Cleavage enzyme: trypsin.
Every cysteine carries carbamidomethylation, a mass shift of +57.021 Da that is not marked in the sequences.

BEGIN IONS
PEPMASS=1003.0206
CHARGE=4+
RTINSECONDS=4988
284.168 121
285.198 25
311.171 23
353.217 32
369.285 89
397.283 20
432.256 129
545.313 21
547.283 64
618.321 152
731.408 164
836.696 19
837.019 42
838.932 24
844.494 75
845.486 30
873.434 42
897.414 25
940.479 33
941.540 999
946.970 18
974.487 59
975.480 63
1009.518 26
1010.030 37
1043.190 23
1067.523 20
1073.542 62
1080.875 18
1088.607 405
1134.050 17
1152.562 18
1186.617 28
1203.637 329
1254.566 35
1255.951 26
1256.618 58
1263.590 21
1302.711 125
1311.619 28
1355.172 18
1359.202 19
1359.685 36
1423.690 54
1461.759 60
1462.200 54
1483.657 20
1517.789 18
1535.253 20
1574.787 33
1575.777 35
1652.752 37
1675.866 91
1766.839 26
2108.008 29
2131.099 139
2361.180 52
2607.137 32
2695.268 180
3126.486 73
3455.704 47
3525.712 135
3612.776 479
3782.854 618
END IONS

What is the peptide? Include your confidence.
1. LIGLSANTLGSHEGWINDIKDVTGSQVDFPIIADKER (0.99)

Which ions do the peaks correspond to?
y8: 941.540
y35: 3782.854
y33: 3612.776
y9: 1088.607
y10: 1203.637
y6: 731.408
y5: 618.321
y19: 2131.099
y32: 3525.712
y3: 432.256
y11: 1302.711
y15: 1675.866
a4: 369.285
y7: 844.494
y4: 547.283
b28³⁺: 974.487
y14: 1574.787
y10-NH3: 1186.617
y18²⁺: 1009.518
b4: 397.283
y27²⁺: 1535.253
y13: 1517.789

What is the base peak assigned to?
The signal at m/z 941.540 is annotated y8: the last 8 residues (PIIADKER), charge 1+.